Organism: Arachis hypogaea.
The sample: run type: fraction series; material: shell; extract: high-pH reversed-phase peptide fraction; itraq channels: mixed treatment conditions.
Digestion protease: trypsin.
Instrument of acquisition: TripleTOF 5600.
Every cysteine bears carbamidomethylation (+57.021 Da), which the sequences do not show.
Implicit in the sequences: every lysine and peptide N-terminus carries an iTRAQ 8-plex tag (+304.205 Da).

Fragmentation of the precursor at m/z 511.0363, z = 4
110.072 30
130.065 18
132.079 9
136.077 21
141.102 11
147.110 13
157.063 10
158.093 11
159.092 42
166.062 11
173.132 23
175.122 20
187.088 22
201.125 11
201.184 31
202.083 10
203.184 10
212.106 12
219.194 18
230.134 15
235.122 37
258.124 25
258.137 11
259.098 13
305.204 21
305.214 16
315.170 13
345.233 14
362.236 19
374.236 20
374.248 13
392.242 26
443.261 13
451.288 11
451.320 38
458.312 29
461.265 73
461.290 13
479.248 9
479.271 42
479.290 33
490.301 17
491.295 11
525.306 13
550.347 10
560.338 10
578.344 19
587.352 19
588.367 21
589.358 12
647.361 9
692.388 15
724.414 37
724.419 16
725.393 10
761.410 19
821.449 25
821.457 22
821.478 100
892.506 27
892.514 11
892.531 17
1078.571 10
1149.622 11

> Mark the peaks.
{"y1": 175.12, "y4": 458.31, "y5": 587.35, "y6": 724.41, "y7": 821.46, "y9": 1078.57, "b1": 392.24, "b2": 479.27, "b3": 578.34, "b4": 692.39, "b6": 892.51, "b8": 1149.62, "y1-NH3": 158.09, "b2-H2O": 461.27, "b3-H2O": 560.34, "b5-H2O": 761.41, "a2": 451.29, "a3": 550.35, "immonium H": 110.07, "immonium W": 159.09, "whole tag": 305.21}

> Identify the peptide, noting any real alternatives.
SSVNSIAWAPHELGLR
Match probability: 99%